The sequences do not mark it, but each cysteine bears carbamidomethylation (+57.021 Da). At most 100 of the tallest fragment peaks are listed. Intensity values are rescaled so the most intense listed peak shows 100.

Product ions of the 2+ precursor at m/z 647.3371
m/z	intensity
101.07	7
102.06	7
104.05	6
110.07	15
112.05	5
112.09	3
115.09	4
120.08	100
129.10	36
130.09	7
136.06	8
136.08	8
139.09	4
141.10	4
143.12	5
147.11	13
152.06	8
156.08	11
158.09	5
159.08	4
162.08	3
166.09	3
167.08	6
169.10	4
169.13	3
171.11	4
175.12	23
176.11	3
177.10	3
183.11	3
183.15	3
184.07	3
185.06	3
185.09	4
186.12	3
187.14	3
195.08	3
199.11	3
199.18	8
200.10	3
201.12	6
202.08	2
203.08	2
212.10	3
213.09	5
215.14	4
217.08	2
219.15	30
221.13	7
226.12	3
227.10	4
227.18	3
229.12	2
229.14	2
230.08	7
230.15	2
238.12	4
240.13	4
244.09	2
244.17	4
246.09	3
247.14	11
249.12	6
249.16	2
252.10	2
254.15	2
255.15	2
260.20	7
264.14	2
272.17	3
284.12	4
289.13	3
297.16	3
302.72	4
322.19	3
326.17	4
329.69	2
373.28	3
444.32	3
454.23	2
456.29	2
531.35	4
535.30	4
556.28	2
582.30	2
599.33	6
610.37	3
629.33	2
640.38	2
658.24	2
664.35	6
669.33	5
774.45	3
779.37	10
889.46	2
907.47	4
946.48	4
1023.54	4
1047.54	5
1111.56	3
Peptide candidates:
1) VFTGDNESAILK	firm
Modified residues: none; Calculated monoisotopic mass: 1292.6612 Da; Mass error: -1.2 ppm; Matched intensity: 40%; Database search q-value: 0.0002; Protein match: DUF1687-domain-containing protein (NCU02595, Q7SG25); Residues: 115-126; Taxon: Neurospora crassa
Peak assignments: 147.11 = y1; 260.20 = y2; 373.28 = y3; 444.32 = y4; 531.35 = y5; 774.45 = y7; 889.46 = y8; 946.48 = y9; 1047.54 = y10; 247.14 = b2; 129.10 = y1-H2O; 130.09 = y1-NH3; 322.19 = y6-NH3++; 219.15 = a2; 102.06 = immonium E; 120.08 = immonium F

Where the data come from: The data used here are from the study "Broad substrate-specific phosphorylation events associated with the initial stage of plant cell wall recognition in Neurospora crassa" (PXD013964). organism=Neurospora crassa. Sample conditions: strain: FGSC 2489; genotype: wild type; medium: Vogel's salts, pre-grown on 2% sucrose; treatment: glucomannodextrins; dose: 2 mM; time: 2 minute; extract: IMAC phosphopeptide enrichment. Proteins were digested with trypsin. MS used: Q Exactive.